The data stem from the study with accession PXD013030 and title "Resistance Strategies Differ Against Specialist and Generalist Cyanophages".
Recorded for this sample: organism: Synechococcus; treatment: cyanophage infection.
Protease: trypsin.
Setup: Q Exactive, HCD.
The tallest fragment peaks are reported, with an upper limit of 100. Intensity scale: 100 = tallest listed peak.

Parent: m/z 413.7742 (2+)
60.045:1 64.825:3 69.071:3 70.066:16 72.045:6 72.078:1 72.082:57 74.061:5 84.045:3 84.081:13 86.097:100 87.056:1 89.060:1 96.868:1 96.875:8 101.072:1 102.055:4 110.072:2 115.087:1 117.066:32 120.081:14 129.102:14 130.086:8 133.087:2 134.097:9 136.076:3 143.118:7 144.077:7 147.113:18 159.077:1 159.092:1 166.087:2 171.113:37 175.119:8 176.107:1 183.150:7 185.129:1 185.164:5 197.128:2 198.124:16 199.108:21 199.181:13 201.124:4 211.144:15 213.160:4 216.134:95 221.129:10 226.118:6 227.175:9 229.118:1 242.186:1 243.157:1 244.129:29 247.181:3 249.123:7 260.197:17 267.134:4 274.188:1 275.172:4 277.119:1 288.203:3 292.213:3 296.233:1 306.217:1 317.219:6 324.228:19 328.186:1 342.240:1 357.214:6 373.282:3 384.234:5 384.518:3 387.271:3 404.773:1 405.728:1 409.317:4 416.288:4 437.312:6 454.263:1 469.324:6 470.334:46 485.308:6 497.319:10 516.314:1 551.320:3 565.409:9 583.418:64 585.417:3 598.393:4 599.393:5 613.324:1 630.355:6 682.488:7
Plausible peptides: {"(cam)-SVLPLLK": "85%"}
Modified residues: carbamidomethylation on the N-terminus
Elemental formula: C39H71N9O10
Precursor error: +1.8 ppm
Share of listed intensity explained: 67%
Bond coverage: 6 of 6
Measured neutral mass: 825.534 Da
Order not fixed by the main ion series: none
Fragment ions: 60.045 is Imm-S, 70.066 is Imm-P, 72.082 is Imm-V, 84.081 is Imm-K-NH3, 86.097 is Imm-L/I, 117.066 is a1+, 129.102 is y1-H2O+, 130.086 is y1-NH3+, 147.113 is y1+, 183.150 is internal LP-CO, 185.164 is internal VL-CO, 199.181 is internal LL-CO, 211.144 is internal LP, 213.160 is internal VL, 216.134 is a2+, 226.118 is b2-H2O+, 227.175 is internal LL, 242.186 is y2-H2O+, 244.129 is b2+, 260.197 is y2+, 292.213 is y5++, 324.228 is internal LPL, 357.214 is b3+, 373.282 is y3+, 437.312 is internal LPLL, 454.263 is b4+, 470.334 is y4+, 583.418 is y5+, 682.488 is y6+